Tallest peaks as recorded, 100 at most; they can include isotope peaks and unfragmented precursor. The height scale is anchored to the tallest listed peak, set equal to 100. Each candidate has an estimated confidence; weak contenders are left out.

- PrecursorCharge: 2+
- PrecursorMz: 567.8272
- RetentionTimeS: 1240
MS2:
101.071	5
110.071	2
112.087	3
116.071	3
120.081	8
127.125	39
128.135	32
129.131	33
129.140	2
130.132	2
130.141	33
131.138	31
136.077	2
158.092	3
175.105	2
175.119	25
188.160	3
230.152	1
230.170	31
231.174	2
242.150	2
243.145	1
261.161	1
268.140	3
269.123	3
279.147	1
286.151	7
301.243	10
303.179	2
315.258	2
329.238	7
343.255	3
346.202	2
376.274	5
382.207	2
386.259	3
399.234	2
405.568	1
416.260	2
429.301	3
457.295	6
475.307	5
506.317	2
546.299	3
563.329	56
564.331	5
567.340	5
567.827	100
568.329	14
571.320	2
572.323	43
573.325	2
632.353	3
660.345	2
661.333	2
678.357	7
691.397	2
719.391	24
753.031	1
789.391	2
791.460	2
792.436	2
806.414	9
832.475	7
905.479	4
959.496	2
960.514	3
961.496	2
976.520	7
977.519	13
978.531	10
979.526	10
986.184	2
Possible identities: {"(tmt)-VQDFLQR": "99%"}
Molecular formula: C48[13C]4H84N13[15N]O14
Precursor error: +0.2 ppm
Bonds covered: 6 of 6
Neutral mass: 1133.640 Da
Stretches of unproven order: none
Fragment matches: y1 (175.12), y2 (303.18), y3 (416.26), y4 (563.33), y5 (678.36), y6 (806.41), b1 (329.24), b2 (457.30), b3 (572.32), b4 (719.39), b5 (832.48), y1-NH3 (158.09), y2-NH3 (286.15), y3-NH3 (399.23), y4-NH3 (546.30), y5-H2O (660.35), y5-NH3 (661.33), y6-NH3 (789.39), a1 (301.24), a2 (429.30), a4 (691.40), p++ (567.83), LQ internal (242.15), FL internal (261.16), immonium Q (101.07), immonium R-NH3 (112.09), immonium F (120.08), intact tag (230.17), tag reporter (127.13), tag reporter (128.14), tag reporter (129.13), tag reporter (129.14), tag reporter (130.13), tag reporter (130.14), tag reporter (131.14), intact tag 13C (231.17), y4 13C (564.33), p++ 13C (568.33), b3 13C (573.33)

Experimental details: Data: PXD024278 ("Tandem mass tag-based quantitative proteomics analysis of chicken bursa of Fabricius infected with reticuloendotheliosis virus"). organism=Gallus gallus. Sample conditions: strain: specific-pathogen-free chicken; material: bursa of Fabricius; fraction: 5. Proteins were digested with trypsin. MS instrument: Q Exactive Plus | fragmentation: HCD.